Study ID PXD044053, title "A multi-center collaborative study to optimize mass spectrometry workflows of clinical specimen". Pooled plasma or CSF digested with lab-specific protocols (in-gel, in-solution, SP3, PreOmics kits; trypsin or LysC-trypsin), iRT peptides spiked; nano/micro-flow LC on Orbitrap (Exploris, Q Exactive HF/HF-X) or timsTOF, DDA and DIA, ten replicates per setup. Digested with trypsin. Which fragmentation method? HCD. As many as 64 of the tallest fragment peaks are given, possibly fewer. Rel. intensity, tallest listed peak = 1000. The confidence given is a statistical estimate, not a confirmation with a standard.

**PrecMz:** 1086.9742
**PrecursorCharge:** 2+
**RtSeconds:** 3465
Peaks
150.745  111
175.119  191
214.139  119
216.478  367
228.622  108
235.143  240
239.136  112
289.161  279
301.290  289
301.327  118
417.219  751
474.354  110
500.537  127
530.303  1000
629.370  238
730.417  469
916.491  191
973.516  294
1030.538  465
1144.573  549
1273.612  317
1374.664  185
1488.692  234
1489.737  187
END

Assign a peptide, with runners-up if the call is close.
VYC(cam)DM(ox)NTENGGWTVIQNR
Conf.: 99%

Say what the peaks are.
175.12,y1
289.16,y2
417.22,y3
530.30,y4
629.37,y5
730.42,y6
916.49,y7
973.52,y8
1030.54,y9
1144.57,y10
1273.61,y11
1374.66,y12
235.14,a2

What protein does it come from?
Fibrinogen beta chain (FGB, P02675), residues 268 to 285.